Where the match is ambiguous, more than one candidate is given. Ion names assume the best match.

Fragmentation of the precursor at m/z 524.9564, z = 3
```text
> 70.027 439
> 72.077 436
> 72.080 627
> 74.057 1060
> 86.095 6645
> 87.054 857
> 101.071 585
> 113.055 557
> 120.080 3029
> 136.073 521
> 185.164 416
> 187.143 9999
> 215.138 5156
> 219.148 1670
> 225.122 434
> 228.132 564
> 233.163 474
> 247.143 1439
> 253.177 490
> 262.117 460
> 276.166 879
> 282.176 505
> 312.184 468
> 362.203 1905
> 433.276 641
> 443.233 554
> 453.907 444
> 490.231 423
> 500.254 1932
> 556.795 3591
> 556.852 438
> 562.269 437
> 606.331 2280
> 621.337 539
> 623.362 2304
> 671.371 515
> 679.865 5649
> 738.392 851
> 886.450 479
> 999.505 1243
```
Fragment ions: y2 at 276.166, y5 at 623.362, y5 2+ at 312.184, y6 at 738.392, y7 2+ at 443.233, y8 at 999.505, y8 2+ at 500.254, y9 2+ at 556.795, y10 2+ at 606.331, y11 2+ at 679.865, b2 at 215.138, b3 at 362.203, b6-NH3 at 671.371, a2 at 187.143, internal FV-CO at 219.148, internal IN at 228.132, internal FV at 247.143, internal NF at 262.117, internal INFD at 490.231, immonium V at 72.080, immonium L/I at 86.095, immonium F at 120.080
ID: TLFVINFDPLHTR
Conf.: secure, 99%
Formula: C74H113N19O19; Calculated mass: 1571.8460 Da; Precursor mass error: +0.9 ppm; Intensity explained: 84%; Bonds covered: 8 of 12; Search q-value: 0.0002

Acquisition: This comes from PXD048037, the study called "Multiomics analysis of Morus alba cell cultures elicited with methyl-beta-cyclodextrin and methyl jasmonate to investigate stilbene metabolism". The sample comes from Morus alba. Experimental condition: material: suspension culture cells; extract: total protein, phenol extraction, tryptic digest. The protease used was trypsin. Recorded with CID fragmentation (instrument: 6550 iFunnel Q-TOF LC/MS).